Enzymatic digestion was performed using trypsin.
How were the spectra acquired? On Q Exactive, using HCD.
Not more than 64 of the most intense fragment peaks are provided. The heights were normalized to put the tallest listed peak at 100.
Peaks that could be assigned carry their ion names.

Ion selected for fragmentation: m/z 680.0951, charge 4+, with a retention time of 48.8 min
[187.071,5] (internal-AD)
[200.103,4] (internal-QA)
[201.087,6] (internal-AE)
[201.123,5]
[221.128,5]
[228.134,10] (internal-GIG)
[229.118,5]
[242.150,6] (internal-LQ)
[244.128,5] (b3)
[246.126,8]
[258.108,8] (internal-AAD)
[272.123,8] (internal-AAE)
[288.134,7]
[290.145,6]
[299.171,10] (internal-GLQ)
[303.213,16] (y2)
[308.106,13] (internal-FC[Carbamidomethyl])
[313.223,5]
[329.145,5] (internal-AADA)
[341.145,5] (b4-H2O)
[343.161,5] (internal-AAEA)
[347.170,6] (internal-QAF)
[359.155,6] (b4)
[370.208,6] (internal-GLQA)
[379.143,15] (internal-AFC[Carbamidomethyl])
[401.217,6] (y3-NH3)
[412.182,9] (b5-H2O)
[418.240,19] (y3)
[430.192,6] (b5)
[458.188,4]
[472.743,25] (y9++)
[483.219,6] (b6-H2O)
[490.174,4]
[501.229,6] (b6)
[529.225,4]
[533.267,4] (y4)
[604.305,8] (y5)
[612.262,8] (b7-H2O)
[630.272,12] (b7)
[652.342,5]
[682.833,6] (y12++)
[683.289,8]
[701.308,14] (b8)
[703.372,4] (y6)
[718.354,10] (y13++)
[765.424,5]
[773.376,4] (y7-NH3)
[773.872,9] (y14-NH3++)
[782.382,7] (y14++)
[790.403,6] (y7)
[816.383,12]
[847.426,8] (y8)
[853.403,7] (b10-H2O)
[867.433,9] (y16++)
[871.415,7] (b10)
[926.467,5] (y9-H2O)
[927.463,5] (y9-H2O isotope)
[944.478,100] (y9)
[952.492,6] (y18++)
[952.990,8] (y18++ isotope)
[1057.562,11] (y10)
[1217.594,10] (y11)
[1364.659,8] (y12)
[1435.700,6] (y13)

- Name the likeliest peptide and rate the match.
  TAADAAEAIGIGLQAFC[Carbamidomethyl]IPGSVADDRK [0.99]

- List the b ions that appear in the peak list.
  b3, b4, b5, b6, b7, b8 and b10.

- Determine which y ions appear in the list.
  y2, y3, y4, y5, y6, y7, y8, y9, y10, y11, y12, y13, y14, y16 and y18.

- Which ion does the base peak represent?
  That's y9 at m/z 944.478, in other words the last 9 residues (PGSVADDRK), charge 1+.